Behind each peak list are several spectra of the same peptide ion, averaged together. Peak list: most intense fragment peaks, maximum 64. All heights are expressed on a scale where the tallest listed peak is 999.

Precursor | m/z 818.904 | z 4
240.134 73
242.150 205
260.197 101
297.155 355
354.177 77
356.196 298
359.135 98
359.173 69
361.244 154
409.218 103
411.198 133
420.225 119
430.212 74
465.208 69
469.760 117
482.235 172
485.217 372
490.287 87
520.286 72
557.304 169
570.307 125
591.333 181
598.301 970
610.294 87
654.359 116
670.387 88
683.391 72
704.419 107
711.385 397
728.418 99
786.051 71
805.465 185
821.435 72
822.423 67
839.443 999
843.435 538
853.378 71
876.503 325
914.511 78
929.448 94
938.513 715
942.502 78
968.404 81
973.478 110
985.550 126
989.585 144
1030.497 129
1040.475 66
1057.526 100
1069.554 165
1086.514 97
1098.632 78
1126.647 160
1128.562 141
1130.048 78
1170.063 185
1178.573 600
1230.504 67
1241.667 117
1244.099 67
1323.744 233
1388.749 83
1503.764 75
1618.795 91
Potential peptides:
- AGGMLLQVM(+15.99)PAQNAQQDDFDHLATLTETIK: 90%
- AGGM(+15.99)LLQVMPAQNAQQDDFDHLATLTETIK: 10%
Modified residues: oxidation on M9
Molecular formula: C140H226N38O48S2
Taxon: Escherichia coli
Stretches of unproven order: A1-L5, L6-M9, A11-Q12, A14-Q16, I29-K30
Peak identities, assuming the first: 260.197 is y2+, 297.155 is internal PAQ, 359.173 is internal GGML, 361.244 is y3+, 411.198 is internal PAQN, 430.212 is b5+, 482.235 is internal PAQNA, 490.287 is y4+, 591.333 is y5+, 610.294 is internal PAQNAQ, 704.419 is y6+, 786.051 is y21+++, 805.465 is y7+, 876.503 is y8+, 929.448 is y16-NH3++, 973.478 is y17++, 989.585 is y9+, 1030.497 is y18++, 1126.647 is y10+, 1130.048 is y20++, 1170.063 is y21-NH3++, 1178.573 is y21++, 1241.667 is y11+, 1388.749 is y12+, 1503.764 is y13+, 1618.795 is y14+

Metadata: The sample is from Escherichia coli. Peptides were fragmented with HCD.